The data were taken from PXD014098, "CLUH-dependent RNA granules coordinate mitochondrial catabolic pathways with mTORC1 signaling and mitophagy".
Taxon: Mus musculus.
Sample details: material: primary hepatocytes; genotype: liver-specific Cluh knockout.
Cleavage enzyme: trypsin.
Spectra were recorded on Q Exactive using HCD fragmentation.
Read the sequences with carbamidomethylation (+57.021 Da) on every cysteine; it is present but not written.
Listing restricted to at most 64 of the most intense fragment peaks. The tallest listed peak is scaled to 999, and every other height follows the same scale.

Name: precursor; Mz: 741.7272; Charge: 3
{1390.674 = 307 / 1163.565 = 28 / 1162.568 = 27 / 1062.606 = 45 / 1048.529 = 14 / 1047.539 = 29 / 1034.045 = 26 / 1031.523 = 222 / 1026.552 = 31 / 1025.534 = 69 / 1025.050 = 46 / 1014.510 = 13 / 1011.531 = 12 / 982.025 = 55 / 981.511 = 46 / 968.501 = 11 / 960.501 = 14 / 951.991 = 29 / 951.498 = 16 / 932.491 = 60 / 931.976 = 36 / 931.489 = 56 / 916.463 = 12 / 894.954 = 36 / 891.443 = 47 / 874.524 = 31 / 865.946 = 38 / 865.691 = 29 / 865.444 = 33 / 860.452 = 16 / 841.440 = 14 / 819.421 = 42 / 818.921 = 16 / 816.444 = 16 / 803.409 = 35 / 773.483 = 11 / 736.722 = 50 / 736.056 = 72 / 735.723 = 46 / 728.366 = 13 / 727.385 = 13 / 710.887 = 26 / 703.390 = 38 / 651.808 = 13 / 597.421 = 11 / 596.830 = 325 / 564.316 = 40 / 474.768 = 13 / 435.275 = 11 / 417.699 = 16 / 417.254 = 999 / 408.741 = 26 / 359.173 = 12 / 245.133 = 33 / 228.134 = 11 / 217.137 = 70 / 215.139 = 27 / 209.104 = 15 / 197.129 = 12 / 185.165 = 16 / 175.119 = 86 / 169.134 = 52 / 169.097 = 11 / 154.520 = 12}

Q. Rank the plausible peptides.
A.
#1 IMVSRSELDMLDIREIFR - 0.99

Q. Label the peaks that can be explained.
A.
175.119,y1
435.275,y3
564.316,y4
417.254,y6^2
474.768,y7^2
596.830,y9^2
710.887,y11^2
818.921,y13^2
245.133,b2
803.409,b7
1031.523,b9
1162.568,b10
1390.674,b12
894.954,b15^2
951.498,b16^2
703.390,y5-NH3
408.741,y6-NH3^2
931.976,y15-NH3^2
981.511,y16-NH3^2
217.137,a2
735.723,p-H2O^3
736.056,p-NH3^3
1163.565,b10 13C
Probably co-isolated: GAAVRVDFDTMSTTDLLTALK (3+, m/z 742.39): y7 773.483, b8 816.444, y8 874.524, y10 1062.606